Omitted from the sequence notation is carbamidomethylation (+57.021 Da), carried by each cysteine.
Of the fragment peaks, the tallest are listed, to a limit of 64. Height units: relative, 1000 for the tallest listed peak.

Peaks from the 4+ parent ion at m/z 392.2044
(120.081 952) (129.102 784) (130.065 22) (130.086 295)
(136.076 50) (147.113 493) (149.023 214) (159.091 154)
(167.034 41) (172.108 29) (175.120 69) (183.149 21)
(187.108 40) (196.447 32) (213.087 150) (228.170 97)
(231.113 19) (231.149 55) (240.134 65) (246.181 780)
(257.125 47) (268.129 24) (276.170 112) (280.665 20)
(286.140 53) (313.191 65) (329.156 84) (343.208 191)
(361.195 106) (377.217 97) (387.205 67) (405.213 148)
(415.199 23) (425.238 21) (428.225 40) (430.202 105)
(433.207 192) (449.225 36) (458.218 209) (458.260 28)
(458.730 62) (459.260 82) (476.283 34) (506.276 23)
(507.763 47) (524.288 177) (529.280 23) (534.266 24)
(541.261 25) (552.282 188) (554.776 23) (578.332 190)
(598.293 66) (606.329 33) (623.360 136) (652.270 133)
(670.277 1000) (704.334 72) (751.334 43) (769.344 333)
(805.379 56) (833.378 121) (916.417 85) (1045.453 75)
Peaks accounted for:
- 147.113: y1 +K
- 246.181: y2 +V
- 458.260: y4 +PD
- 507.763: y9++
- 276.170: b2 +FK
- 405.213: b3 +E
- 552.282: b4 +F
- 554.776: b9++
- 129.102: y1-H2O
- 130.086: y1-NH3
- 228.170: y2-H2O
- 449.225: y8-H2O++
- 387.205: b3-H2O
- 534.266: b4-H2O
- 268.129: b4-NH3++
- 377.217: a3
- 524.288: a4
- 329.156: internal-GRD
- 428.225: internal-VGRD
- 433.207: internal-EFVG
- 120.081: immonium F
Leading candidate: FKEFVGRDEPDVK
Match probability: 0.99
Other candidates: none close
Mods: none | Chemical formula: C71H108N18O22 | Calculated mass: 1564.7886 Da | Backbone bonds with an ion: 6 of 12 | Protein's organism: Sordaria macrospora

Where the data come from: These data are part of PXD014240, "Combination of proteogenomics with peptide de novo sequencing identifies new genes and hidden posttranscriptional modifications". The specimen is from Sordaria macrospora. Sample details: strain: R19027 (wild type); genotype: wild type; genome: PRJNA391581; material: mycelium; time: 7 days; medium: BMM liquid medium; method: trypsin digestion, pH 8. Proteins were subjected to digestion with trypsin.